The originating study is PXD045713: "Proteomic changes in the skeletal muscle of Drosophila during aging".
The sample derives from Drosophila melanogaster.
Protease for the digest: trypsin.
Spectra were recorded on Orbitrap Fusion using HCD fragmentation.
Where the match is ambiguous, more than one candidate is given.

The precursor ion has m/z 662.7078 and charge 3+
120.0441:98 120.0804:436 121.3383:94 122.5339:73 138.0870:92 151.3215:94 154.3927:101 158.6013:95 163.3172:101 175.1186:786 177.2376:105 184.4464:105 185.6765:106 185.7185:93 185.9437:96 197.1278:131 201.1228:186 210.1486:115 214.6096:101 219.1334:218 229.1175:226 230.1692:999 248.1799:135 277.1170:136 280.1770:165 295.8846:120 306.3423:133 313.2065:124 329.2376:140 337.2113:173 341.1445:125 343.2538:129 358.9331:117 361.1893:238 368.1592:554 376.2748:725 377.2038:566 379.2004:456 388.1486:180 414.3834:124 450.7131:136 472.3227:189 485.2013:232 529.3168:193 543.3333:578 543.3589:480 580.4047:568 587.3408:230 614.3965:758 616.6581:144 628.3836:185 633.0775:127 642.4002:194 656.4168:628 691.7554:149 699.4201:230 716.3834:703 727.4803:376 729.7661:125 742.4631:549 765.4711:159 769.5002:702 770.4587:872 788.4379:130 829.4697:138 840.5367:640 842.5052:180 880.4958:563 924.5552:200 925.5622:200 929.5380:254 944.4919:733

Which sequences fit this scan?
(+229.16)-M(+15.99)PLELDLSDLAAAILR - 99%

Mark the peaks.
y1 +R (175.1186), y4 +AIL (472.3227), y5 +A (543.3589), y6 +A (614.3965), y7 +L (727.4803), y8 +D (842.5052), y9 +S (929.5380), b1 +(+229.16)-M(+15.99) (377.2038), b3 +PL (587.3408), b4 +E (716.3834), b5 +L (829.4697), b6 +D (944.4919), b5-CH4SO (765.4711), b6-CH4SO (880.4958), whole tag (230.1692)

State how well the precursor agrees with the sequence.
By calculation the m/z is 662.7096, which means an error of -2.7 ppm.

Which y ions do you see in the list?
y1, y4, y5, y6, y7, y8 and y9.

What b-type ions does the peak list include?
b1, b3, b4, b5 and b6.

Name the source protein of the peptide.
Msr-110, isoform C (Msr-110, Q8IQ63), residues 178 to 193 (shared; other genes: 1).